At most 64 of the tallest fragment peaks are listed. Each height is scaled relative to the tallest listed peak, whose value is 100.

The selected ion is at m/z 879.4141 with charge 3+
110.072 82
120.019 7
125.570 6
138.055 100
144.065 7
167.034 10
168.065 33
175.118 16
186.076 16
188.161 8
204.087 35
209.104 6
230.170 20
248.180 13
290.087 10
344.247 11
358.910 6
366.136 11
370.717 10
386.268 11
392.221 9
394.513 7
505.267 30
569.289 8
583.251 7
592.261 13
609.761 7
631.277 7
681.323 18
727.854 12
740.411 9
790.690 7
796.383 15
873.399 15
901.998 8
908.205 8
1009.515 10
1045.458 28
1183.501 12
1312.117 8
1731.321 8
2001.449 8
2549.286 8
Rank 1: [+229.1629]-RPGAEPGN[+0.9840]EGSTAHSYNQYSQR
Probability: 85%
Mods: a TMT 6/10/11-plex tag on the N-terminus and deamidation on N8
Elemental formula: C107[13C]4H167N34[15N]O40
Explained intensity: 41%
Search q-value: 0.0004
Residues the ladder does not order: P2-E5, P6-N8, E9-A13, S15-N17, Q18-Q21
Fragment annotation: 110.072: H immonium, 175.118: y(1), 230.170: tag ion, 370.717: b(5)(2+), 386.268: b(1), 505.267: b(8)(2+), 583.251: y(9)-NH3(2+), 681.323: y(5), 727.854: b(13)(2+), 740.411: b(5), 796.383: b(14)(2+), 873.399: prec-H2O(3+), 1009.515: b(8), 1045.458: y(8)

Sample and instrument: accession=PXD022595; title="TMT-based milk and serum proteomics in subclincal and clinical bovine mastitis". This one is from Bos taurus. Conditions of this sample: material: serum. Proteins were subjected to digestion with trypsin. Spectra from Q Exactive.